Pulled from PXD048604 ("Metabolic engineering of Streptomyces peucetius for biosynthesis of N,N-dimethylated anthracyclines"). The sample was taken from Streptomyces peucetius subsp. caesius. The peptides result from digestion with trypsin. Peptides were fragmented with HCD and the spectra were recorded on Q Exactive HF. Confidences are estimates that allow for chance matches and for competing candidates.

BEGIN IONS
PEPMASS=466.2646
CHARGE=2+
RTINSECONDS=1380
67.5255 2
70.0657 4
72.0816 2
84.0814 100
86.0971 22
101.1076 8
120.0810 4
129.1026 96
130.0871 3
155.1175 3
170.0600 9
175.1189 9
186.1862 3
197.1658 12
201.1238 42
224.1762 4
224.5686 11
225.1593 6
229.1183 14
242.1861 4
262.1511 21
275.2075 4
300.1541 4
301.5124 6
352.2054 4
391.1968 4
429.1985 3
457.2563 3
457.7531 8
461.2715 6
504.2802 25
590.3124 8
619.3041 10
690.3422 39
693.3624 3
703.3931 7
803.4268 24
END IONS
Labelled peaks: {"84.0814": "imm. K-NH3", "86.0971": "imm. L/I", "101.1076": "a1", "175.1189": "y1", "224.1762": "b2-H2O", "225.1593": "b2-NH3", "242.1861": "b2", "262.1511": "y2", "300.1541": "LAD internal", "391.1968": "y3", "429.1985": "ADLE internal", "457.2563": "p-H2O++", "457.7531": "p-NH3++", "504.2802": "y4", "619.3041": "y5", "690.3422": "y6", "803.4268": "y7"}
ID: KLADLESR 0.99
Molecular formula: C39H70N12O14 | Calculated mass: 930.5134 Da | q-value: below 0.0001 | Protein: Large ribosomal subunit protein uL10 (rplJ, A0ABY6I9W9) | Location: 122-129 | Stretches of unproven order: none